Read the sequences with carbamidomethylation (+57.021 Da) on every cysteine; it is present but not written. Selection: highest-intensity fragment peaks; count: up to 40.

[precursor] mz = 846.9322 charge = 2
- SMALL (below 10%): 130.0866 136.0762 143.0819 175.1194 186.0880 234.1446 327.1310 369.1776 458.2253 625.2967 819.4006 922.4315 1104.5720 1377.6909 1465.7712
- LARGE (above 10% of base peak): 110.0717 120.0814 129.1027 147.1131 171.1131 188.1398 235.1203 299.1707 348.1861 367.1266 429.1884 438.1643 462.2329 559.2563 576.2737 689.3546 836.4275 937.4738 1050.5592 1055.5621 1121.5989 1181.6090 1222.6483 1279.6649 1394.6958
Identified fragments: {"147.11": "y1", "234.14": "y2", "348.19": "y3", "462.23": "y4", "576.27": "y5", "689.35": "y6", "836.43": "y7", "937.47": "y8", "1050.56": "y9", "1121.60": "y10", "1222.65": "y11", "1279.66": "y12", "1394.70": "y13", "171.11": "b2", "299.17": "b3", "129.10": "y1-H2O", "130.09": "y1-NH3", "559.26": "y5-NH3", "819.40": "y7-NH3", "1104.57": "y10-NH3", "625.30": "b7-H2O", "186.09": "GQ internal", "120.08": "imm F"}
ID: LGQN(deam)GTAITFINNNSK
Probability: 99%
Theoretical neutral mass: 1691.8479 Da
Precursor mass error: +1.2 ppm
Bonds covered: 14 of 15
Protein match: Probable ATP-dependent RNA helicase DDX59 (DDX59, Q5T1V6)
Taxon: Homo sapiens
Neutral mass: 1691.850 Da
Residues whose order the peaks leave open: L1-G2

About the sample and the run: Sample: Homo sapiens. Experimental condition: strain: HEK293T; material: cells; method: Q Exactive, data-dependent MS/MS. enzyme=trypsin. Note that fragmentation was by HCD.